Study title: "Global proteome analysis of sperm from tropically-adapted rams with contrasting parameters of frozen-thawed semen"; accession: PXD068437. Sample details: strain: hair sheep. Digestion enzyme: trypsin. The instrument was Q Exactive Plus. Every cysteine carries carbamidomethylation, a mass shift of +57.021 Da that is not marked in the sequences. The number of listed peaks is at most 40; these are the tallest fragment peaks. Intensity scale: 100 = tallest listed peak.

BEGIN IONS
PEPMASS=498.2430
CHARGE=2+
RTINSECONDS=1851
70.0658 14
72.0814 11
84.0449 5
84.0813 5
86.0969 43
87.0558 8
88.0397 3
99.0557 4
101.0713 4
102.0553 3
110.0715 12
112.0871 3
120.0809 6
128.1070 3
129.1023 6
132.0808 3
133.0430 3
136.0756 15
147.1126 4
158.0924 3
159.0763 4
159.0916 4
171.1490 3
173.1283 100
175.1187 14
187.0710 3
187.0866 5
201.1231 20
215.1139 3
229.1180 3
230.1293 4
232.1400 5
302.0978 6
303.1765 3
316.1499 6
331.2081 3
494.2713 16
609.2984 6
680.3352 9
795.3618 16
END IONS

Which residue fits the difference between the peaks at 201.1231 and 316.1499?
A gap of 115.0268 fits aspartate (D), residue mass 115.0269.

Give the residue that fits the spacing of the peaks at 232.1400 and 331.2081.
The spacing comes out at 99.0681. That corresponds to valine (V), residue mass 99.0684.

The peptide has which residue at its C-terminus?
Arginine [R].

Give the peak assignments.
m/z 175.1187: y1+
m/z 232.1400: y2+
m/z 331.2081: y3+
m/z 494.2713: y4+
m/z 609.2984: y5+
m/z 680.3352: y6+
m/z 795.3618: y7+
m/z 201.1231: b2+
m/z 316.1499: b3+
m/z 158.0924: y1-NH3+
m/z 215.1139: y2-NH3+
m/z 173.1283: a2+
m/z 159.0763: internal DA-CO
m/z 187.0710: internal DA
m/z 229.1180: internal LD
m/z 302.0978: internal DAD
m/z 72.0814: Imm-V
m/z 86.0969: Imm-L/I
m/z 88.0397: Imm-D
m/z 112.0871: Imm-R-NH3
m/z 136.0756: Imm-Y

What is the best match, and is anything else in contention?
SLDADYVGR - 99%